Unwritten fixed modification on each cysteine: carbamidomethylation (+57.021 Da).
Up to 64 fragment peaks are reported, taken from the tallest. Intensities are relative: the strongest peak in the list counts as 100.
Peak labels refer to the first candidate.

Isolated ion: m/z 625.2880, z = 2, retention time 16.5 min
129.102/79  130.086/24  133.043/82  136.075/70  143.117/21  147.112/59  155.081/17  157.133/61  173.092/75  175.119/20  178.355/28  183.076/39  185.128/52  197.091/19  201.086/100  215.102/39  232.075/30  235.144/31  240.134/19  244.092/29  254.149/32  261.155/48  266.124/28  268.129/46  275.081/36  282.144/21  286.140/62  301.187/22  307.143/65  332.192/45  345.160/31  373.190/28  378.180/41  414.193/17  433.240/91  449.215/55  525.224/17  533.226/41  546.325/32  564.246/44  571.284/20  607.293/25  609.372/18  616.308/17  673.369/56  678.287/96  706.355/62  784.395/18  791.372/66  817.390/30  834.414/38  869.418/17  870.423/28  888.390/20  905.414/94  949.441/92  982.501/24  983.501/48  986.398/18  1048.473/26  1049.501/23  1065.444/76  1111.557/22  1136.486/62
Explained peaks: 147.112 y1; 307.143 y2; 378.180 y3; 449.215 y4; 564.246 y5; 678.287 y6; 791.372 y7; 905.414 y8; 1065.444 y9; 533.226 y9^2+; 1136.486 y10; 185.128 b2; 345.160 b3; 129.102 y1-H2O; 130.086 y1-NH3; 888.390 y8-NH3; 157.133 a2; 133.043 immonium C(cam)
Proposed peptide: IACNLNDAACK
How sure: 0.99
Formula: C49H84N16O18S2; Matched intensity: 39%; Cleavages seen: 10 of 10; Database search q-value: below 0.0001; Precursor neutral mass: 1248.561 Da
Another precursor seems to contribute: EAVDQCITANK, 2+, precursor 624.80. Ions: 201.086 b2; 261.155 y2; 332.192 y3; 433.240 y4; 546.325 y5; 706.355 y6; 834.414 y7; 949.441 y8

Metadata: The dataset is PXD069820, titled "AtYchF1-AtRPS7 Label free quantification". Sample species: Arabidopsis thaliana. Sample details: material: whole seedlings; time: 11 days old. Proteins were cut into peptides with trypsin. Note that the data were acquired on Orbitrap Fusion Lumos with HCD fragmentation.